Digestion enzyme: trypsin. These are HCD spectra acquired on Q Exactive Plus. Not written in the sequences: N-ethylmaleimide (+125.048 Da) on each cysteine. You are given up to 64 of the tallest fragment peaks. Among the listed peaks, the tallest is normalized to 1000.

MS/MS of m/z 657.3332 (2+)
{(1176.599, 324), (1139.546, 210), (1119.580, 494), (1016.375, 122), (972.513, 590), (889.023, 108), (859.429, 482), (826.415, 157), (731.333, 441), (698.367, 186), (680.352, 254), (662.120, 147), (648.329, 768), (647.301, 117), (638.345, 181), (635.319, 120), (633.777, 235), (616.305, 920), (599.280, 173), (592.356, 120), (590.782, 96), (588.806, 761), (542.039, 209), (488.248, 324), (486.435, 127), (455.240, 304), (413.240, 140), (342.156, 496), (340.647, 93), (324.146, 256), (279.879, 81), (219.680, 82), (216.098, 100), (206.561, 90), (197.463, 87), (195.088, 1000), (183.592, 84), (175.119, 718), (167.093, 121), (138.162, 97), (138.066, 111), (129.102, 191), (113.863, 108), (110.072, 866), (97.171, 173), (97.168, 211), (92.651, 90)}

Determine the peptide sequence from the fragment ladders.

The 2+ precursor at m/z 657.3332 corresponds to a neutral mass of 1312.652 Da.

Series: y; read from: C-terminus; start: water plus a proton (19.018):
y1 175.119: +156.101 = R
y? 488.248: +313.129 = a stretch that the mass alone does not identify
y? 616.305: +128.057 = Q
y? 731.333: +115.028 = D
y? 859.429: +128.096 = K
y? 972.513: +113.084 = L/I
y? 1119.580: +147.067 = F
y? 1176.599: +57.019 = G
Last y ion to whole peptide (MH+): 137.06 = H

The b series goes from the N-terminus, and its starting value is a proton (1.007):
b2 195.088: +194.081 = maybe G + H; order not shown
b3 342.156: +147.068 = F
b4 455.240: +113.084 = L/I
b6 698.367: +243.127 = maybe D + K, or R + S; order not shown
b7 826.415: +128.048 = Q
b? 1139.546: +313.131 = a stretch that the mass alone does not identify
From the last b ion to the whole peptide (MH+, less water): 156.10 = R

Partial sequence: HGFLKDQ[313.131]R. L stands for leucine or isoleucine, which have the same mass.

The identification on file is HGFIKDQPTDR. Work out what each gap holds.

The gap of 313.131 is PTD, calculated 313.127.
The peptide's calculated mass is 1312.652 Da.

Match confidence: 0.99
Annotated peaks: [(175.12, "y1+"), (488.25, "y4+"), (616.31, "y5+"), (731.33, "y6+"), (859.43, "y7+"), (972.51, "y8+"), (1119.58, "y9+"), (1176.60, "y10+"), (588.81, "y10++"), (195.09, "b2+"), (342.16, "b3+"), (455.24, "b4+"), (698.37, "b6+"), (826.42, "b7+"), (1139.55, "b10+"), (599.28, "y5-NH3+"), (324.15, "b3-H2O+"), (680.35, "b6-H2O+"), (167.09, "a2+"), (648.33, "prec-H2O++"), (110.07, "immonium H")]